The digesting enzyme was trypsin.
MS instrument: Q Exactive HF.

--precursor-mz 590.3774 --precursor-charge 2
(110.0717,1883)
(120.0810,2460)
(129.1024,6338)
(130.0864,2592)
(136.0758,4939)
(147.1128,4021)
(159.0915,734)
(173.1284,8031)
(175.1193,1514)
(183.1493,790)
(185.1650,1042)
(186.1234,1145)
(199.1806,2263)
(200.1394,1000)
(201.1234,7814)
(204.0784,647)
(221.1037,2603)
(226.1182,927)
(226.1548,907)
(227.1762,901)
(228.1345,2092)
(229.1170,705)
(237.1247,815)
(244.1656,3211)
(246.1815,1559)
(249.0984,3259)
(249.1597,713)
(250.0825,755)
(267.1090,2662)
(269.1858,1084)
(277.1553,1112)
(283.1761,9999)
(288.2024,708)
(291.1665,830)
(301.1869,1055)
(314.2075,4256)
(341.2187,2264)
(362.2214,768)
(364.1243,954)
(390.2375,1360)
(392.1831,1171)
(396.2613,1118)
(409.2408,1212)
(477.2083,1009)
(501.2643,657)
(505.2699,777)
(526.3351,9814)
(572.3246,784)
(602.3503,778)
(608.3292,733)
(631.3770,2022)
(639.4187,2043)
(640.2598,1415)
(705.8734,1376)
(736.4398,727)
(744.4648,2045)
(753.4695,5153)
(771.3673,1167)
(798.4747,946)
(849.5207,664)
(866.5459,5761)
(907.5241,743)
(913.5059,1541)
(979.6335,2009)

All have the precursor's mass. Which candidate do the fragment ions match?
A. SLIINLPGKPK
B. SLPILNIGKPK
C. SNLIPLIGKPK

SLIINLPGKPK, choice A.

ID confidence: near certain
Peak labels: 283.1761 is PGK internal, 526.3351 is y5, 173.1284 is a2, 201.1234 is b2, 129.1024 is y1-H2O, 866.5459 is y8, 753.4695 is y7, 314.2075 is b3, 147.1128 is y1, 244.1656 is y2, 130.0864 is y1-NH3, 341.2187 is IIN internal, 199.1806 is LI-CO internal, 228.1345 is IN internal, 639.4187 is y6, 979.6335 is y9, 186.1234 is GK internal, 396.2613 is LPGK internal, 200.1394 is IN-CO internal, 226.1548 is y2-H2O, 227.1762 is LI internal, 736.4398 is y7-NH3, 849.5207 is y8-NH3